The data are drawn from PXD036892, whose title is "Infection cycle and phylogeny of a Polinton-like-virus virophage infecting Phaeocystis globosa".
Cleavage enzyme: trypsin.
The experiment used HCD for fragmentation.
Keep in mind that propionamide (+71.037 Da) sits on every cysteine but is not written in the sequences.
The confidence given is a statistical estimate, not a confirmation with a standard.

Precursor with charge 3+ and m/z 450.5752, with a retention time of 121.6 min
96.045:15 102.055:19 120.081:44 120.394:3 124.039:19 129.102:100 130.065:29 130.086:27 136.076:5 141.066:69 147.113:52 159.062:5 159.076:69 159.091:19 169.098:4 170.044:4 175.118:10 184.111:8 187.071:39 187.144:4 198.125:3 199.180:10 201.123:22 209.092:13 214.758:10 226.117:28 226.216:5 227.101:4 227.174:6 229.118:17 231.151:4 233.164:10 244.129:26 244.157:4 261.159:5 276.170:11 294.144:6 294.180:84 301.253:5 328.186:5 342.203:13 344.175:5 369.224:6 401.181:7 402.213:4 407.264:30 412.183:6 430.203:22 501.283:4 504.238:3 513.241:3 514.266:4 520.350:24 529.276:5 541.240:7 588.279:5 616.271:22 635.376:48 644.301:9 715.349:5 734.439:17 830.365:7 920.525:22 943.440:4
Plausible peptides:
  GEDKWVDLIFK 0.99
Formula: C64H96N14O18
Precursor mass error: +0.8 ppm
Share of listed intensity explained: 71%
Backbone bonds with an ion: 8 of 10
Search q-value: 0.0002
Order taken from the database: G1-E2, D3-K4
Peak identities: {"147.113": "y1", "294.180": "y2", "407.264": "y3", "520.350": "y4", "635.376": "y5", "734.439": "y6", "920.525": "y7", "187.071": "b2", "616.271": "b5", "715.349": "b6", "830.365": "b7", "943.440": "b8", "129.102": "y1-H2O", "130.086": "y1-NH3", "276.170": "y2-H2O", "412.183": "b4-H2O", "159.076": "a2", "588.279": "a5", "199.180": "internal LI-CO", "201.123": "internal DL-CO", "227.174": "internal LI", "229.118": "internal DL", "233.164": "internal IF-CO", "244.129": "internal DK", "261.159": "internal IF", "328.186": "internal VDL", "342.203": "internal DLI", "401.181": "internal WVD", "514.266": "internal WVDL", "529.276": "internal DKWV", "102.055": "imm. E", "120.081": "imm. F", "159.091": "imm. W"}